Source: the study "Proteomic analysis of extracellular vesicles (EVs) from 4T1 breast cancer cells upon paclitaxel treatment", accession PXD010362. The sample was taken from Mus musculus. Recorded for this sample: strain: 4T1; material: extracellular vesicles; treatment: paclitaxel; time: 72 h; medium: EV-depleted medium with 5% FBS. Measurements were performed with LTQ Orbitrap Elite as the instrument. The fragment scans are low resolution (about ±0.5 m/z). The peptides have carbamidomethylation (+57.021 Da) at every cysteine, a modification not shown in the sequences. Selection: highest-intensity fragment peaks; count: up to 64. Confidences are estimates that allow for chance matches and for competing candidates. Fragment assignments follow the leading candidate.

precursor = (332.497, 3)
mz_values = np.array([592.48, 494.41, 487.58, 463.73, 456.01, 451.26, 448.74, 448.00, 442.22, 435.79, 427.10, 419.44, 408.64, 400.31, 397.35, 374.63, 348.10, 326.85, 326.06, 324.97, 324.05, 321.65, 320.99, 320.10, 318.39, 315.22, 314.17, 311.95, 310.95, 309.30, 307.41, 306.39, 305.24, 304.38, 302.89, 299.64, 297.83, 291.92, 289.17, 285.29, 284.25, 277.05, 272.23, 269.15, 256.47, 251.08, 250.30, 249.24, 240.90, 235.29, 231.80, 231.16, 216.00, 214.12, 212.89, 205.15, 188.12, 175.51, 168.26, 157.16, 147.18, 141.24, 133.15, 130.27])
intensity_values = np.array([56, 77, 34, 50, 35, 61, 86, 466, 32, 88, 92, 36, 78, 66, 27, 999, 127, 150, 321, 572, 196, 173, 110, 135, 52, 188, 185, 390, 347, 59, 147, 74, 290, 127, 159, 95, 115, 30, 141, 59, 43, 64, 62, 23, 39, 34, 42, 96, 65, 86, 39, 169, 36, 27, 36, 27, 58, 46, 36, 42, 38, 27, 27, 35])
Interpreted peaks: 249.24 [b2]; 289.17 [y5++]; 320.10 [a3]; 324.97 [y6++]; 348.10 [b3]; 374.63 [y7++]; 448.00 [y8++]
Proposed sequence: TM[+15.9949]VAGCGKR
Confidence: 0.95
Could also be: none
Elemental formula: C38H70N14O13S2
Cleavages seen: 4 of 8
Protein match: CD151 antigen (Cd151, O35566)
Order taken from the database: G5-R9